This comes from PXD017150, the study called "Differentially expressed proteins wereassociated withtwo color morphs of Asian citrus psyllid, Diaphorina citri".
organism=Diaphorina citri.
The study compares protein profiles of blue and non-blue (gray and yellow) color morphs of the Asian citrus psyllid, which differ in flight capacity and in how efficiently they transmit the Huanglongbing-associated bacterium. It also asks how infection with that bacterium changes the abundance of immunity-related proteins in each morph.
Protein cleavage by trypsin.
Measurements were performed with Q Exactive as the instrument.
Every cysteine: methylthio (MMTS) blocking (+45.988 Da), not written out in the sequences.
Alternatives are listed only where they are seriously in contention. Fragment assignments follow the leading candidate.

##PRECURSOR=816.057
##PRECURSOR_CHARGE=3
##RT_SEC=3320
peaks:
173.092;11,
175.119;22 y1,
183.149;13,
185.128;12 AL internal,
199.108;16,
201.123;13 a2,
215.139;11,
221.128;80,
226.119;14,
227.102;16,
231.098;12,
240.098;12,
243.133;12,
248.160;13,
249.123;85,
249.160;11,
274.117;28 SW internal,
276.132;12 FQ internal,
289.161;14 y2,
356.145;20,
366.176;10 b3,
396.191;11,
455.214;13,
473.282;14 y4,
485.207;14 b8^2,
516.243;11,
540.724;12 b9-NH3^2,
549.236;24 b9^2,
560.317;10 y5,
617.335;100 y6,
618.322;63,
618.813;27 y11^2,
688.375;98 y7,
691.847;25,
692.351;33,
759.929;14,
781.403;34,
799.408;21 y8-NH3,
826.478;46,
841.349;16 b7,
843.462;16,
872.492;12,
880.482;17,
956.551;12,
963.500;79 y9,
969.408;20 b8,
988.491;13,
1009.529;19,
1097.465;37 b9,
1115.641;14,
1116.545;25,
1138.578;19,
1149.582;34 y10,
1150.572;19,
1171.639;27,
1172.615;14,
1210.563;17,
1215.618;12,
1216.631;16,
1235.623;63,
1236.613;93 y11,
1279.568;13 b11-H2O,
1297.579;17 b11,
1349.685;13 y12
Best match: LN(+0.98)HTMNEQQISWFQAGSALNR, probable
Mods: deamidation on N2
Formula: C105H160N32O34S
Explained intensity: 46%
Backbone bonds with an ion: 13 of 20
Protein match: Aconitate hydratase, mitochondrial (LOC103510188, A0A3Q0IZI1)
Position in protein: 760-780
Organism: Diaphorina citri
Neutral mass: 2445.149 Da